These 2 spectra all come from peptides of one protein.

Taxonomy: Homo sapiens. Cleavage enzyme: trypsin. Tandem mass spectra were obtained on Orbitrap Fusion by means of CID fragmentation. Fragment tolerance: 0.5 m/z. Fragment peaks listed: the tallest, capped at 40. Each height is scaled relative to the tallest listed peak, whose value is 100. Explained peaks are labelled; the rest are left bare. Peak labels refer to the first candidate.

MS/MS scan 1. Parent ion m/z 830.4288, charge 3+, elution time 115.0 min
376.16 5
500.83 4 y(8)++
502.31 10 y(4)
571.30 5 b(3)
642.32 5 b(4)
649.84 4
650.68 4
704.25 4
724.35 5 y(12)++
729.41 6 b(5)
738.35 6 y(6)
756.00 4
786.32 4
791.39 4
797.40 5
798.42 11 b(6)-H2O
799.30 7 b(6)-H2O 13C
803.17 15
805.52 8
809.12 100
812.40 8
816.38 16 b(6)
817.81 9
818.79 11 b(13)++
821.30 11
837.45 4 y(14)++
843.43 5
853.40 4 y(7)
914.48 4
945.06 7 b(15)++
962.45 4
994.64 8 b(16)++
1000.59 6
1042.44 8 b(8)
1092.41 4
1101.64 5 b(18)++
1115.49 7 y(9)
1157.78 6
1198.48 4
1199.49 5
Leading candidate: (+229.16)-ELVASSPEM(+15.99)GQDFDHVTLLR
Confidence in the match: high, 90%

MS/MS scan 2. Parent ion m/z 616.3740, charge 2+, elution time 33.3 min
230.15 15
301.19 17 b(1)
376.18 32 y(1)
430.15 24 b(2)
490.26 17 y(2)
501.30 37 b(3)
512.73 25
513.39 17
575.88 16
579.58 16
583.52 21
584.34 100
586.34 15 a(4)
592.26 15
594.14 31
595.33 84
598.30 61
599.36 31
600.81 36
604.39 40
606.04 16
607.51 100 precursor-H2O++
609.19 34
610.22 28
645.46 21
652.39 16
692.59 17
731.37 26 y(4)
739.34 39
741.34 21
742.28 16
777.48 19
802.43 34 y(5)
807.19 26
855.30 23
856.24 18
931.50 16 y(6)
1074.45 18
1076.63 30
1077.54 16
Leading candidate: (+229.16)-AEAIQNK(+229.16)
Confidence in the match: high, 90%

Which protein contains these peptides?
Spectrin beta chain, erythrocytic (SPTB, P11277).